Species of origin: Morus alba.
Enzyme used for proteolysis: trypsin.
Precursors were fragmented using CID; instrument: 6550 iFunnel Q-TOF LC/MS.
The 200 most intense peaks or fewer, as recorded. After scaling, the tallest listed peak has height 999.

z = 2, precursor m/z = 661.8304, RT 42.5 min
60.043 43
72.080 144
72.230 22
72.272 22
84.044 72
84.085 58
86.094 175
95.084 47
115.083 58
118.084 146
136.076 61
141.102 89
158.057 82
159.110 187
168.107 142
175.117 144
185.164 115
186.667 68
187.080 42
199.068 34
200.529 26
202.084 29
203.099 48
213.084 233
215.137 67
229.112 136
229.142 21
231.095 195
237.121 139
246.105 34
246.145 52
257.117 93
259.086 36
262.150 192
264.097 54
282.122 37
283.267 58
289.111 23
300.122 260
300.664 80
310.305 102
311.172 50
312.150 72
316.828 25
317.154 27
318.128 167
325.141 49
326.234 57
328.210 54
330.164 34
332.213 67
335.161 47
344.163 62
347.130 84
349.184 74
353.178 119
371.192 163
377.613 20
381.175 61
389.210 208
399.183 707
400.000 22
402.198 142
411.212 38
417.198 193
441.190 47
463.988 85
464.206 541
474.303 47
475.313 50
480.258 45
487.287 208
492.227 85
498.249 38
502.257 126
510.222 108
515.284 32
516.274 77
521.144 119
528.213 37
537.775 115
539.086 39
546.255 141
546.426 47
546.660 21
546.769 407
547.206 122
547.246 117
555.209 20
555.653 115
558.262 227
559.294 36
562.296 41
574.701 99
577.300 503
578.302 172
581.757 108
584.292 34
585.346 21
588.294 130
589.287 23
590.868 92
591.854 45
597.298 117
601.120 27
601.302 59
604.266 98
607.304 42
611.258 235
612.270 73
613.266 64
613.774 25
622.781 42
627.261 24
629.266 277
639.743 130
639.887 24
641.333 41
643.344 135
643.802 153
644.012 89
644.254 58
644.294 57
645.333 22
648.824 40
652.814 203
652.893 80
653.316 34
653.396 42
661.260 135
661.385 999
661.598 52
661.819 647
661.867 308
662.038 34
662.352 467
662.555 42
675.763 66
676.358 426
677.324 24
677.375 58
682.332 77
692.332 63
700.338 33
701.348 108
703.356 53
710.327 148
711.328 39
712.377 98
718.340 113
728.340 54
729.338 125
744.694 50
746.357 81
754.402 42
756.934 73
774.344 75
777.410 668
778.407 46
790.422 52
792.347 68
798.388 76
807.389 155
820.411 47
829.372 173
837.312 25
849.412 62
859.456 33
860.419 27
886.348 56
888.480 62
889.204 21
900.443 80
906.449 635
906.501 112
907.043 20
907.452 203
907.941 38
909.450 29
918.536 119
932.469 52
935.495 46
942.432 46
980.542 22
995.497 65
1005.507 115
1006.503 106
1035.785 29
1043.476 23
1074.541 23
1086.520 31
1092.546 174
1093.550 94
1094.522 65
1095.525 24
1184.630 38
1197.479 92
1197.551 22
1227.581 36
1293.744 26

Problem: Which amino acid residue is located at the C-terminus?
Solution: Arginine, i.e. R.

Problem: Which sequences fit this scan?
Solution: ETSVETVLDSSR
Estimated probability: 90%
Competing matches: -

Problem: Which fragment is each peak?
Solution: b4-H2O 399.183, y7 777.410, precursor++ 661.819, y8 906.449, y4 464.206, y5 577.300, y6 676.358, y10++ 546.769, b6-H2O 629.266, b3-H2O 300.122, b2-H2O 213.084, y7++ 389.210, precursor-H2O++ 652.814, y8 M+1 907.452, b2 231.095, b4 417.198, y2 262.150, immonium L/I 86.094, y10 1092.546, y5 M+1 578.302, b3 318.128, immonium V 72.080, y1 175.117, y11-H2O++ 588.294, y11++ 597.298, y10-H2O++ 537.775, y9 1005.507, y9 M+1 1006.503, y10 M+1 1093.550, b7 746.357, y3 349.184, immonium E-H2O 84.044, b7-H2O 728.340, a2 203.099, y7 M+1 778.407, precursor-H2O++ M+1 653.316, y6-NH3++ 330.164, b10-H2O 1043.476, y10-H2O 1074.541

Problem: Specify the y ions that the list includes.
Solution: y1, y2, y3, y4, y5, y6, y7, y8, y9, y10 and y11.

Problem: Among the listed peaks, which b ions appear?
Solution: b2, b3, b4 and b7.

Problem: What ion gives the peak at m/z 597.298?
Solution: mz=597.298; ion=y11++; description=the last 11 residues (TSVETVLDSSR), charge 2+

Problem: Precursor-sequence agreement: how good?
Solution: The expected m/z is 661.8253, making the error +7.6 ppm.